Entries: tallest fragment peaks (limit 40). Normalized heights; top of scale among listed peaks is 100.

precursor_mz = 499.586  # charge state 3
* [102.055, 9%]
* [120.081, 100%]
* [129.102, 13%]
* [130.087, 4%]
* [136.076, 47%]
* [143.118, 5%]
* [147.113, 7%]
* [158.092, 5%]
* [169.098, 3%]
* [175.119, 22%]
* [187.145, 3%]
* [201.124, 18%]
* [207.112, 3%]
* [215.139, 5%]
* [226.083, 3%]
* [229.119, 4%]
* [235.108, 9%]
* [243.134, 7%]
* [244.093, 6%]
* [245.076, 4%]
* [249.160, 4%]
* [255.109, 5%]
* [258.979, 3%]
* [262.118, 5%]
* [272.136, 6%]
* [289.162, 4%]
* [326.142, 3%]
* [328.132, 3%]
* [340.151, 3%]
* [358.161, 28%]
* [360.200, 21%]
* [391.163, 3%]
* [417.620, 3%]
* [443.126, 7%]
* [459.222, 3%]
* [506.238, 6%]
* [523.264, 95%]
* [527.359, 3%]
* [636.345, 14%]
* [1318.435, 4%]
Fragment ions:
102.055: imm. E
120.081: imm. F
136.076: imm. Y
158.092: y1-NH3
175.119: y1
201.124: internal-DI-CO
207.112: internal-YA-CO
215.139: a2
226.083: internal-EN-H2O
229.119: internal-DI
235.108: internal-YA
243.134: b2
244.093: internal-EN
245.076: internal-ED
262.118: internal-NF
272.136: y2-NH3
289.162: y2
340.151: b3-H2O
358.161: b3
360.200: y3
391.163: internal-ENF
506.238: y4-NH3
523.264: y4
636.345: y5
Suggested sequence: LEDIENFIYANR (confident)
Modified residues: none; Theoretical neutral mass: 1495.7307 Da; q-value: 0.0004; Neutral mass: 1495.736 Da

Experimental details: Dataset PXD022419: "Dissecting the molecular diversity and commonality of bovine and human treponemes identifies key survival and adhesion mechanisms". Experimental condition: material: cell pellet. The peptides come from proteins digested with trypsin. Analysis was carried out on Q Exactive.